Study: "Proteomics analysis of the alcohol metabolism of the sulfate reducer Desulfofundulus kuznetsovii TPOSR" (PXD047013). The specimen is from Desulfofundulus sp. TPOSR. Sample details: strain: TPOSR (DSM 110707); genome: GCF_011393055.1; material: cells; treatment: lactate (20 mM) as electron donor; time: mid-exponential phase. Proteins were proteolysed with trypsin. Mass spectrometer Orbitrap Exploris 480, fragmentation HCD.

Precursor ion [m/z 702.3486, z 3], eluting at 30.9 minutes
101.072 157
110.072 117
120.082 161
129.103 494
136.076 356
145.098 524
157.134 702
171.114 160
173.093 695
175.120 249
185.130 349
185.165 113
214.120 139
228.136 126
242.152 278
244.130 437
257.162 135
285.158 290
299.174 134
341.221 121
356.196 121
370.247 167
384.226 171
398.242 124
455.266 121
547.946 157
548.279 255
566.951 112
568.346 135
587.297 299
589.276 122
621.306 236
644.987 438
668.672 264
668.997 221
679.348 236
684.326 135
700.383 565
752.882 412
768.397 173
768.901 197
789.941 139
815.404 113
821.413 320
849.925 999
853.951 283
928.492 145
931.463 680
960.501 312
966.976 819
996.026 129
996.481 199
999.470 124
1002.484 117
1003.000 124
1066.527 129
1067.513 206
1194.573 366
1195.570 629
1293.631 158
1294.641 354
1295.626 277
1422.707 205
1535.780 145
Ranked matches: {"TAAYGHFGRTDIDLPWER": 0.99}
Formula: C95H137N27O28; Intensity explained: 46%; Bond coverage: 11 of 17; Measured neutral mass: 2104.024 Da; Residues the ladder does not order: T1-A2, G8-D11, P15-E17
Annotation: immonium H 110.072 | immonium F 120.082 | immonium Y 136.076 | a2 145.098 | b2 173.093 | y1 175.120 | b3 244.130 | y4 587.297 | b11^2+ 589.276 | y15^3+ 621.306 | y16^3+ 644.987 | y11^2+ 679.348 | y5 700.383 | y12^2+ 752.882 | y6 815.404 | y13^2+ 821.413 | y14^2+ 849.925 | y7 928.492 | y15^2+ 931.463 | y16^2+ 966.976
Likely co-fragmented peptide: LAGGVAVIQVGAATETEMKEK, charge 3, m/z 701.38; its peaks: b2 185.130 | b3 242.152 | b4 299.174 | b5 398.242 | b7 568.346 | y11 1194.573